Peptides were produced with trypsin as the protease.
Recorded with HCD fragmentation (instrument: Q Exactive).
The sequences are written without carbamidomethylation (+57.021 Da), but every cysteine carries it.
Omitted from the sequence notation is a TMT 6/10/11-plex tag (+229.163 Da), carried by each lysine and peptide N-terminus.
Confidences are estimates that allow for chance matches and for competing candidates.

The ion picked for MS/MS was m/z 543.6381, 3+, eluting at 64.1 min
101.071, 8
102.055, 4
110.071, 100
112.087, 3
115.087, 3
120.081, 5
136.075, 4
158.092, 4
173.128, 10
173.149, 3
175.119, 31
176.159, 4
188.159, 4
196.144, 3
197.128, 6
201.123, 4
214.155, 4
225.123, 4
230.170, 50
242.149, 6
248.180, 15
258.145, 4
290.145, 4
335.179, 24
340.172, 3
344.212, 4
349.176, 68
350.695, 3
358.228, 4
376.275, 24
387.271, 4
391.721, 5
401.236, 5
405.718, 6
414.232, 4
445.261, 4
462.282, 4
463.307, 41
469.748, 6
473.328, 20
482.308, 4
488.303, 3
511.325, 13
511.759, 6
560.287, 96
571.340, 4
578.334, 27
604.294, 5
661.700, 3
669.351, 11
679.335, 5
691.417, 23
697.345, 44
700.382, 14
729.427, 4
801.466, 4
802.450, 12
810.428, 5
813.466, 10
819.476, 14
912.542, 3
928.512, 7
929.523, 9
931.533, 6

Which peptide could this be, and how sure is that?
NTDHIQLDSK [99%]

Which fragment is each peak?
y1 +K at 376.275 | y2 +S at 463.307 | y3 +D at 578.334 | y4 +L at 691.417 | y5 +Q at 819.476 | b1 +N at 344.212 | b2 +T at 445.261 | b3 +D at 560.287 | b4 +H at 697.345 | b4++ at 349.176 | b5 +I at 810.428 | b5++ at 405.718 | b6++ +Q at 469.748 | y5-H2O at 801.466 | y5-NH3 at 802.450 | y5-H2O++ at 401.236 | b4-H2O at 679.335 | b4-H2O++ at 340.172 | a4 at 669.351 | int. IQ-CO at 214.155 | int. IQ at 242.149 | Q immonium at 101.071 | H immonium at 110.071 | tag ion at 230.170

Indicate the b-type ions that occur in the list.
b1, b2, b3, b4, b5 and b6.